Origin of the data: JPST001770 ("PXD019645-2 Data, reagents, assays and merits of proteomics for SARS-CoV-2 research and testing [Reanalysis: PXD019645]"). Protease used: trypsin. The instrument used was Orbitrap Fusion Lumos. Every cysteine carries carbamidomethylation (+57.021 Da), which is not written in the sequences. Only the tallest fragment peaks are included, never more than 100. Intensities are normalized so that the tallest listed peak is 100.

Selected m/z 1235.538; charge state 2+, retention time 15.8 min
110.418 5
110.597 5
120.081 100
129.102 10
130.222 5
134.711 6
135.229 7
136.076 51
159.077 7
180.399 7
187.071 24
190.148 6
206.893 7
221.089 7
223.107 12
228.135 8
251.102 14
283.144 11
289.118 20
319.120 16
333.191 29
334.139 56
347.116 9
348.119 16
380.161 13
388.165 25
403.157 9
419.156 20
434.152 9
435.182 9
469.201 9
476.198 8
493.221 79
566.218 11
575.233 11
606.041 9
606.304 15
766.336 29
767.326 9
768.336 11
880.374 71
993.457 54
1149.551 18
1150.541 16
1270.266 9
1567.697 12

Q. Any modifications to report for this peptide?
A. Nope.

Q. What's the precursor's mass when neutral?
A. M = (m/z − 1.00728) × 2 = 2469.061 Da.

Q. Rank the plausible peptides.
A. DAFYSYGVDDSTGVINCICWK
Confidence in the match: 0.99

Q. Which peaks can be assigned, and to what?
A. 120.081 [immonium F]; 129.102 [y1-18]; 136.076 [immonium Y]; 159.077 [a2]; 187.071 [b2]; 221.089 [int YG]; 223.107 [int YS-28]; 228.135 [int IN]; 251.102 [int YS]; 319.120 [int CW-28]; 333.191 [y2]; 334.139 [b3]; 347.116 [int CW]; 388.165 [int INC]; 434.152 [int CIC]; 476.198 [y3-17]; 493.221 [y3]; 566.218 [b5-18]; 606.304 [y4]; 766.336 [y5]; 880.374 [y6]; 993.457 [y7]; 1149.551 [y9]; 1567.697 [y13]

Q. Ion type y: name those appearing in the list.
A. y2, y3, y4, y5, y6, y7, y9 and y13.

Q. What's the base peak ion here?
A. For m/z 120.081, the assignment is immonium F: the immonium ion of phenylalanine.

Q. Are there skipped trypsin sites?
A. Count: 0.

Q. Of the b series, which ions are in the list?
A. b2 and b3.